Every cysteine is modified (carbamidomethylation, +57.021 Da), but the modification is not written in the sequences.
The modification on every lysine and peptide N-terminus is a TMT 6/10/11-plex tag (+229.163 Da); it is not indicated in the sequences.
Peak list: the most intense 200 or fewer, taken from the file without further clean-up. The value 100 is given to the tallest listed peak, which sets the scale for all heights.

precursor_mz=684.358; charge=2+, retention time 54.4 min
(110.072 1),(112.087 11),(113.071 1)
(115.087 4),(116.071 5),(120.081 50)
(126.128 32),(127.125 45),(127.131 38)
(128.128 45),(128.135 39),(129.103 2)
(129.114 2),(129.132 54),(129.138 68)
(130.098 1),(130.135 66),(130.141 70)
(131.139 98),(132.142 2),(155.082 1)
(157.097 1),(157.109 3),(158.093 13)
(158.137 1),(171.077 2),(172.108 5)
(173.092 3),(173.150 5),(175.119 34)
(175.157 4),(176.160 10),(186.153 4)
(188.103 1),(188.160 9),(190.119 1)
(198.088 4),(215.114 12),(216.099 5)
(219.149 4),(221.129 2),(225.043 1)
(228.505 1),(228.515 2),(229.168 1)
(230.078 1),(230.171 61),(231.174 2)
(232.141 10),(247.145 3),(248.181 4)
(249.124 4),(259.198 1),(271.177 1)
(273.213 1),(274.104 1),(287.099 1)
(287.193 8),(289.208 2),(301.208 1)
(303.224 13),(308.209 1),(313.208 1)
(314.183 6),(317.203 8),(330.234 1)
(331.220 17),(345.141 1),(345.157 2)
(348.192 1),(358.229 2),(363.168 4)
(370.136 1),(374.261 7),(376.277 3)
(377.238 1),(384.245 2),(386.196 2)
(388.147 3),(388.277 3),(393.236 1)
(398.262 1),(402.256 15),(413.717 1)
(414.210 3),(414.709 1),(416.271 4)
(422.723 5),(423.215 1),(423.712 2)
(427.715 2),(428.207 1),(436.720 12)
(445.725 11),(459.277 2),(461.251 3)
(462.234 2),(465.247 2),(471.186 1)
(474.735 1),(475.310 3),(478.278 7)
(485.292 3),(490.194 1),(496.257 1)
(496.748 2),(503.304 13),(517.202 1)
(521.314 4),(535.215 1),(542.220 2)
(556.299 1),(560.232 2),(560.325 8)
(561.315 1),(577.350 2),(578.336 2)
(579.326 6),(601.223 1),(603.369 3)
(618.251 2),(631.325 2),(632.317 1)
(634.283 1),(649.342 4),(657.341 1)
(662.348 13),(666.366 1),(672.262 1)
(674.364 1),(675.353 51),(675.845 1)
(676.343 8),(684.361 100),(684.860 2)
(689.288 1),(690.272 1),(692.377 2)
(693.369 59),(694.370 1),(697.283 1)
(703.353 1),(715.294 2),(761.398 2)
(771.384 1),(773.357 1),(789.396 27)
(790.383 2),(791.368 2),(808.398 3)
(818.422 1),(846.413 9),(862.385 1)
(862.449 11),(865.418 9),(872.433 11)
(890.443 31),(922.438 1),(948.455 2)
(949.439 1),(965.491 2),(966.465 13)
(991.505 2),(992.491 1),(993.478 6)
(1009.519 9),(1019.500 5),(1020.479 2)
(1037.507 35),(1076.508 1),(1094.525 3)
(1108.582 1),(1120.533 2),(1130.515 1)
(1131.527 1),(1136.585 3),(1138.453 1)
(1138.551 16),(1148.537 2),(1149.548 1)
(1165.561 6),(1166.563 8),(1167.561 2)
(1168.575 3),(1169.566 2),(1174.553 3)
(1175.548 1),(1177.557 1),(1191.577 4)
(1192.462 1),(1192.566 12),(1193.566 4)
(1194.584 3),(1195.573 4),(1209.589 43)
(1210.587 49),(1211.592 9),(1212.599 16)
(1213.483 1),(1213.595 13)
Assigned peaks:
immonium R-NH3	112.087
immonium F	120.081
reporter	126.128
reporter	127.125
reporter	127.131
reporter	128.128
reporter	128.135
int(VG-CO)	129.103
immonium R	129.114
reporter	129.132
reporter	129.138
reporter	130.135
reporter	130.141
reporter	131.139
reporter iso1	132.142
int(AT-H2O)	155.082
int(VG)	157.097
y1-H2O	157.109
y1-NH3	158.093
int(AT)	173.092
y1	175.119
int(NT-CO)	188.103
int(NT-H2O)	198.088
y2-NH3	215.114
int(NT)	216.099
int(FV-CO)	219.149
int(TF-CO)	221.129
int(DN)	230.078
intact tag	230.171
intact tag iso1	231.174
y2	232.141
int(FV)	247.145
int(TF)	249.124
int(TGD)	274.104
int(GDN)	287.099
a1	303.224
y3-NH3	314.183
b1	331.220
int(ATGD)	345.141
int(NTF-H2O)	345.157
int(TFV)	348.192
int(NTF)	363.168
a2	374.261
b2-H2O	384.245
int(TGDN)	388.147
b2	402.256
y4-NH3	461.251
int(NTFV)	462.234
y9-H2O 2+	474.735
a3	475.310
y4	478.278
b3-H2O	485.292
b3	503.304
b4	560.325
y5-H2O	561.315
y5	579.326
b5-H2O	657.341
b5	675.353
prec-NH3 2+	675.845
y6-NH3	676.343
prec 2+	684.361
prec 2+ iso1	684.860
y6	693.369
y6 iso1	694.370
a6	761.398
b6-H2O	771.384
b6	789.396
y7-H2O	790.383
y7-NH3	791.368
y7	808.398
a7	862.449
y8	865.418
b7-H2O	872.433
b7	890.443
y9-H2O	948.455
y9-NH3	949.439
y9	966.465
a8	1009.519
b8-H2O	1019.500
b8-NH3	1020.479
b8	1037.507
a9	1108.582
b9	1136.585
Candidates:
1. TATGDNTFVGR - 99%
PTMs: only the fixed ones
Theoretical neutral mass: 1366.7044 Da
Explained intensity: 75%
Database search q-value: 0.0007

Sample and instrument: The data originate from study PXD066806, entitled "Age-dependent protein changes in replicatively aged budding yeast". Organism of origin: Saccharomyces cerevisiae. The sample: strain: BY4743 (diploid); material: isolated nuclei. Enzymatic digestion was performed using trypsin. Acquisition was done on Q Exactive.